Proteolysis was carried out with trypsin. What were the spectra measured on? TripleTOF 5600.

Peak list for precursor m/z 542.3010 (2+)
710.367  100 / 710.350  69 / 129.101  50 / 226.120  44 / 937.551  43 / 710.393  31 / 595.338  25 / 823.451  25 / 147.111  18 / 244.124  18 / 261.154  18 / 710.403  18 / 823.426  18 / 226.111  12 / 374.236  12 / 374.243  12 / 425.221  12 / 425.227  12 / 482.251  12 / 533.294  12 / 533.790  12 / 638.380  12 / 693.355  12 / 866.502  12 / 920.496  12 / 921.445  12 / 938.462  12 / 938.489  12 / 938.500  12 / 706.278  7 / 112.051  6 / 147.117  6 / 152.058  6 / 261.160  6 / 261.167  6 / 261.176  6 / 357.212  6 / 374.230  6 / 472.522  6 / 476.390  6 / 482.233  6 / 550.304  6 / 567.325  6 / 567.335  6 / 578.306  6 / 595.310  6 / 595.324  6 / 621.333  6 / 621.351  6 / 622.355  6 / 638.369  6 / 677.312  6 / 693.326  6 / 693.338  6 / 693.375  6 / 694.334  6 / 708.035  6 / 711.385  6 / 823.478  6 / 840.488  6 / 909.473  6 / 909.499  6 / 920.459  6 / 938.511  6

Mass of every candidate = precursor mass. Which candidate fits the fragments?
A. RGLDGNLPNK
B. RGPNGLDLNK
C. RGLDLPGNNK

Candidate B. b and y ion matches: 3 for A, 8 for B and 3 for C.

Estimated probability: 0.99
Interpreted peaks: y1 = 147.11; y2 = 261.15; y3 = 374.24; b4 = 425.23; b5 = 482.25; b6 = 595.34; b7 = 710.35; b8 = 823.45; y3-NH3 = 357.21; y9-H2O = 909.47; b6-NH3 = 578.31; b7-NH3 = 693.33; b9-NH3 = 920.46; precursor-H2O^2+ = 533.29; precursor-NH3^2+ = 533.79